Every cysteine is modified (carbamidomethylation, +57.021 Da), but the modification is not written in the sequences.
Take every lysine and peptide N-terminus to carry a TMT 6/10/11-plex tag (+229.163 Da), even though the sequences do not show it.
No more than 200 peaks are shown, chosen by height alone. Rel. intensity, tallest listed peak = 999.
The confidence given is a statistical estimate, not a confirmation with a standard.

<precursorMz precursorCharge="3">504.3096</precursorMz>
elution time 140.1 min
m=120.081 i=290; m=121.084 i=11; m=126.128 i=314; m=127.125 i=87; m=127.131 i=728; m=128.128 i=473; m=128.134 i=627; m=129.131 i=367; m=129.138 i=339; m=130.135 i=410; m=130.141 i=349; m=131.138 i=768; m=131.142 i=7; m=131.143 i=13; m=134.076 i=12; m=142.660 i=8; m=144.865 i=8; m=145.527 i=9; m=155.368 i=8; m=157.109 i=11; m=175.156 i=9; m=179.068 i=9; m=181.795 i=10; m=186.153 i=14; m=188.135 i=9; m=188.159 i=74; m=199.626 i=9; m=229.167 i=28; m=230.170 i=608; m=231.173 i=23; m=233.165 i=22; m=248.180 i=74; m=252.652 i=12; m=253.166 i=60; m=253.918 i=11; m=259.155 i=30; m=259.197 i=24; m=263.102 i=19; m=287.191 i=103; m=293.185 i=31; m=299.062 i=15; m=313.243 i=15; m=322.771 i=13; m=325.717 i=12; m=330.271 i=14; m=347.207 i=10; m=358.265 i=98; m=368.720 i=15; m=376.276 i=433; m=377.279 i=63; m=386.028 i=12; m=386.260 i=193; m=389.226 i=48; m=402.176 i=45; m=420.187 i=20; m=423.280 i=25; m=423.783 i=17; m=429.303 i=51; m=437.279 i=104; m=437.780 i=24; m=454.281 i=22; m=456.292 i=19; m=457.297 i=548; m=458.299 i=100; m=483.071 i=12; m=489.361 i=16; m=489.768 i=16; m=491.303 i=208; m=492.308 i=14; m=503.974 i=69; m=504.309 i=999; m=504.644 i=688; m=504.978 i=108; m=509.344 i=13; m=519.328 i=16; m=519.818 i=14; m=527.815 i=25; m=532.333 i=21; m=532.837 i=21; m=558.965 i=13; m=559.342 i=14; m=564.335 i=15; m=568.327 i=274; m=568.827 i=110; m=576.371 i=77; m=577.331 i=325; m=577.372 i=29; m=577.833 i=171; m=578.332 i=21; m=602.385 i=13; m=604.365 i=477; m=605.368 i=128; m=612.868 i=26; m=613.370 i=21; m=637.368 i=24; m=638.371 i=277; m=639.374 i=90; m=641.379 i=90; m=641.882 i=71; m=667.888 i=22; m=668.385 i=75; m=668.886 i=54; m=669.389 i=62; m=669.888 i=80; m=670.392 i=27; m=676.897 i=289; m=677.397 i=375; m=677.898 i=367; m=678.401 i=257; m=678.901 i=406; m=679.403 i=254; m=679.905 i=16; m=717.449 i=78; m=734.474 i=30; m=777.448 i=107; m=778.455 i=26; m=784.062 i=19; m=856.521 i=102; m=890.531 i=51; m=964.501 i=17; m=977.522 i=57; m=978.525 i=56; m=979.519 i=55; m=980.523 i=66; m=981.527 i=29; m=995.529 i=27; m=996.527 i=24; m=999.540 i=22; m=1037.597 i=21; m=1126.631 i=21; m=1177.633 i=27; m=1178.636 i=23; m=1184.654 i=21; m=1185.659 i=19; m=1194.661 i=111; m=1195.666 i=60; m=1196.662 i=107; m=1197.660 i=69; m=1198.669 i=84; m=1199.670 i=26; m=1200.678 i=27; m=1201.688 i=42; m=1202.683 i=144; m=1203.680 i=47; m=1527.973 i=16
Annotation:
- 120.08: immonium F
- 121.08: immonium F iso1
- 126.13: reporter
- 127.13: reporter
- 127.13: reporter
- 128.13: reporter
- 128.13: reporter
- 129.13: reporter
- 129.14: reporter
- 130.14: reporter
- 130.14: reporter
- 131.14: reporter
- 131.14: reporter
- 131.14: reporter
- 230.17: tag ion
- 231.17: tag ion iso1
- 259.20: a(1)
- 263.10: int. FD
- 287.19: b(1)
- 358.27: a(2)
- 376.28: y(1)
- 377.28: y(1) iso1
- 386.26: b(2)
- 389.23: y(4)-NH3++
- 429.30: a(3)
- 437.28: b(6)++
- 437.78: b(6)++ iso1
- 454.28: y(5)++
- 457.30: b(3)
- 458.30: b(3) iso1
- 491.30: y(2)
- 492.31: y(2) iso1
- 504.31: prec+++
- 504.64: prec+++ iso1
- 504.98: prec+++ iso2
- 527.82: y(6)++
- 568.33: b(8)++
- 568.83: b(8)++ iso1
- 576.37: a(4)
- 577.37: a(4) iso1
- 604.37: b(4)
- 605.37: b(4) iso1
- 612.87: y(8)++
- 613.37: y(8)++ iso1
- 638.37: y(3)
- 639.37: y(3) iso1
- 717.45: b(5)
- 777.45: y(4)-NH3
- 778.46: y(4)-NH3 iso1
- 856.52: b(6)-NH3
- 890.53: y(5)-NH3
- 1037.60: y(6)-NH3
What it could be: {"GVAFIRFDK": "99%"}
Formula: C66[13C]8H117N15[15N]2O16
Theoretical neutral mass: 1509.9073 Da
Precursor error: -0.2 ppm
Share of listed intensity explained: 68%
Bonds covered: 8 of 8
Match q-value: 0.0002
Precursor neutral mass: 1509.907 Da
Order not shown by the fragments: none

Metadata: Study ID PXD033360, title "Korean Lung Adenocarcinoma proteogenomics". organism=Homo sapiens. Sample conditions: material: lung tissue; clinical group: never-smoker lung adenocarcinoma without EGFR or ALK alteration; extract: tryptic peptides, high-pH reversed-phase fraction, global proteome; fraction: 3. Protein digestion was performed with trypsin. Run on Q Exactive, fragmented with HCD.